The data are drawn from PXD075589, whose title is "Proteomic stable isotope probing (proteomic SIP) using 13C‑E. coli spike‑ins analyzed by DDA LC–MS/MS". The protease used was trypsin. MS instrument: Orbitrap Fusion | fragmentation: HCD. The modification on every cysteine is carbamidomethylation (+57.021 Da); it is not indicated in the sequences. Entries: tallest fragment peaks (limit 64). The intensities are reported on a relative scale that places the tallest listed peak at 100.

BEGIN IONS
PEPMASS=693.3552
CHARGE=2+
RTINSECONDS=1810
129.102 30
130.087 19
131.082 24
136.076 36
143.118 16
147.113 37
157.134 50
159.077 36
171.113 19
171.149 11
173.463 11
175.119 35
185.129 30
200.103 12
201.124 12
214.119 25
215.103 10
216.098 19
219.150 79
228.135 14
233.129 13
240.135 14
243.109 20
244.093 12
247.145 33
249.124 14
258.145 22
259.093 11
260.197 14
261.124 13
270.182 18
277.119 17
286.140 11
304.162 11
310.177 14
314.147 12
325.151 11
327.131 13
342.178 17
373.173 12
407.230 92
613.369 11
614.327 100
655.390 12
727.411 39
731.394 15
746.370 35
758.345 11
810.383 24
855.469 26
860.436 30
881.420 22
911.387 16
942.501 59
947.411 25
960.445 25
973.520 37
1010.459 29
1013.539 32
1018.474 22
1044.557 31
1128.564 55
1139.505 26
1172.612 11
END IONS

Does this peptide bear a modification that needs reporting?
No reportable modification.

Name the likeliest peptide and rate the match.
SAVDASQLPNVER (confidence 0.99)

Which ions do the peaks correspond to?
131.082: a2+, 159.077: b2+, 175.119: y1+, 240.135: b3-H2O+, 258.145: b3+, 286.140: int AVD, 304.162: y2+, 373.173: b4+, 614.327: y5+, 727.411: y6+, 855.469: y7+, 942.501: y8+, 1013.539: y9+, 1128.564: y10+

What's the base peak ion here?
The identity of the m/z 614.327 peak is y5+: the last 5 residues (PNVER), charge 1+.

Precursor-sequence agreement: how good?
The theoretical value, m/z 693.3546, yields a relative error of +0.9 ppm.